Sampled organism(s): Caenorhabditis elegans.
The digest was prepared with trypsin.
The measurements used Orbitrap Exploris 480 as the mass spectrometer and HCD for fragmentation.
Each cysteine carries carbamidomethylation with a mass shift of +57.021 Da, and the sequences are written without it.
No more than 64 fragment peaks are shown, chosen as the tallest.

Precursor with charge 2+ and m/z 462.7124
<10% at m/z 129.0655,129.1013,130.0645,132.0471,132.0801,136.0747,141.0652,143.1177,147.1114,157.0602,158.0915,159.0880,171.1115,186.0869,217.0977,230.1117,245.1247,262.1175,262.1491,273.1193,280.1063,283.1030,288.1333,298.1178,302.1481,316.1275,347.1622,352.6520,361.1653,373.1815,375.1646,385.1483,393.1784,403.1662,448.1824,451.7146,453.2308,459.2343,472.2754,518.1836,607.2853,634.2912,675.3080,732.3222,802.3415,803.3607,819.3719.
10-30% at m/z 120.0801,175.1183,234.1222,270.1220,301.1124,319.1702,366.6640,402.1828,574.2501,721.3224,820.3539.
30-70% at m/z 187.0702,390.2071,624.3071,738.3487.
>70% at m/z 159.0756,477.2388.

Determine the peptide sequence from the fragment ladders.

Since the precursor at m/z 462.7124 has charge 2+, its neutral mass is 923.410 Da.

Series: y; read from: C-terminus; start: water plus a proton (19.018):
y1 175.1183: +156.1005 = R
y2 262.1491: +87.0308 = S
y3 319.1702: +57.0211 = G
y4 390.2071: +71.0369 = A
y5 477.2388: +87.0317 = S
y6 624.3071: +147.0683 = F
y7 738.3487: +114.0416 = N
MH+ exceeds the last y ion by 186.07, corresponding to a gap that may be W, or A + D, or E + G (this step gives no order)

The b series is read from the N-terminus and starts from a proton (1.007):
b ion 187.0702: +186.0629 = a gap that may be W, or A + D, or E + G (this step gives no order)
b ion 301.1124: +114.0422 = N
b ion 448.1824: +147.0700 = F

Putting the steps together: <gap 186.0629>NFSAGSR. This is not a full sequence.

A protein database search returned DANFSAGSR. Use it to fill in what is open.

Gap 186.0629 -> DA (186.064)
Total: 923.410 Da calculated, 923.410 Da from the precursor.

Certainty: confident
Peak labels: [(120.08, "F immonium"), (129.07, "internal AG"), (158.09, "y1-NH3"), (159.08, "a2"), (175.12, "y1"), (186.09, "internal AN"), (187.07, "b2"), (234.12, "internal NF-CO"), (245.12, "y2-NH3"), (262.12, "internal NF"), (262.15, "y2"), (273.12, "a3"), (283.10, "b3-H2O"), (301.11, "b3"), (319.17, "y3"), (361.17, "y7-NH3++"), (373.18, "y4-NH3"), (390.21, "y4"), (448.18, "b4"), (477.24, "y5"), (518.18, "b5-NH3"), (607.29, "y6-NH3"), (624.31, "y6"), (721.32, "y7-NH3"), (738.35, "y7")]